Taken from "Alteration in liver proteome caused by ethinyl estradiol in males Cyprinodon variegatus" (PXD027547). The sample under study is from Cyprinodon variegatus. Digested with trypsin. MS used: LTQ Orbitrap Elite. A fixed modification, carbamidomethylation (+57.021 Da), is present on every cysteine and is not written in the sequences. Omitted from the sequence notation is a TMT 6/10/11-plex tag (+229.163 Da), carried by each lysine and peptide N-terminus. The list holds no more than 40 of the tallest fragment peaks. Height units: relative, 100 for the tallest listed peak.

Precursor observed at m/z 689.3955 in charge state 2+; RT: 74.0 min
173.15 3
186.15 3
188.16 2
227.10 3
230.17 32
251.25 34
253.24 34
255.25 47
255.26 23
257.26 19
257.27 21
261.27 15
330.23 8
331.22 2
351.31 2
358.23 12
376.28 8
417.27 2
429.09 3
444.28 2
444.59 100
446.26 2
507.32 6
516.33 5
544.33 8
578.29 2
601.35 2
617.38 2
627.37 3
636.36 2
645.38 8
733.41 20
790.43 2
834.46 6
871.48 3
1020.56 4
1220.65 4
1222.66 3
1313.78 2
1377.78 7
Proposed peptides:
1) QSVTPEMK - 0.99
Mods: only the fixed ones
Molecular formula: C54[13C]8H106N12[15N]2O18S
Calculated mass: 1376.7739 Da
Precursor mass error: +1.8 ppm
Explained intensity: 29%
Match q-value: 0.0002
Residues the ladder does not order: S2-V3
Peak identities:
  230.17 cleaved tag
  330.23 a1
  358.23 b1
  376.28 y1
  417.27 a2
  507.32 y2
  516.33 a3
  544.33 b3
  617.38 a4
  627.37 b4-H2O
  636.36 y3
  645.38 b4
  733.41 y4
  834.46 y5
  871.48 b6
  1020.56 y7
  1377.78 parent